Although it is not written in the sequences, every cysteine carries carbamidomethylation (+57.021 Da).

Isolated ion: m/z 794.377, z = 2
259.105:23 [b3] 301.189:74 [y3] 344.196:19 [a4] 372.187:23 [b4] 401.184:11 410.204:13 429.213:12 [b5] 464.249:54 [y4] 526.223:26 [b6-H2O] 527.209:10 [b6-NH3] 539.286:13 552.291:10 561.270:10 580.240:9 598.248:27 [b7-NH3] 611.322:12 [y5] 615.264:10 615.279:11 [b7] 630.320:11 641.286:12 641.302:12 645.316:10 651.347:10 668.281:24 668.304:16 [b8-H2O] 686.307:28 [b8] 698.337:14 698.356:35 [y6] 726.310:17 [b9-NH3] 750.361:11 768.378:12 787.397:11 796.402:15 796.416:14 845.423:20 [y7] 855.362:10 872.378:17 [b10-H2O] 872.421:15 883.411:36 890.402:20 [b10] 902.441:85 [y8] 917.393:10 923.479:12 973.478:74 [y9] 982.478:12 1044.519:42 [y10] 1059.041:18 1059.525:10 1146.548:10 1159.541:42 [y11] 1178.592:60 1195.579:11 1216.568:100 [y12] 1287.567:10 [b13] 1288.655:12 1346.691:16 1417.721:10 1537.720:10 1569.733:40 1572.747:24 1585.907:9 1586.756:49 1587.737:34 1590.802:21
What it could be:
  SGNLGDAAGFSFYPGK | 0.99
Molecular formula: C72H102N18O23
Theoretical neutral mass: 1586.7365 Da
Matched intensity: 55%
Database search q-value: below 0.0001
Precursor neutral mass: 1586.739 Da
Residues whose order the peaks leave open: S1-N3, P14-K16

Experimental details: This one is from Chryseobacterium nematophagum. Sample details: material: culture supernatant (secreted proteins); time: overnight culture; extract: TCA precipitation. Proteolytic enzyme: trypsin. The spectra were recorded on timsTOF HT.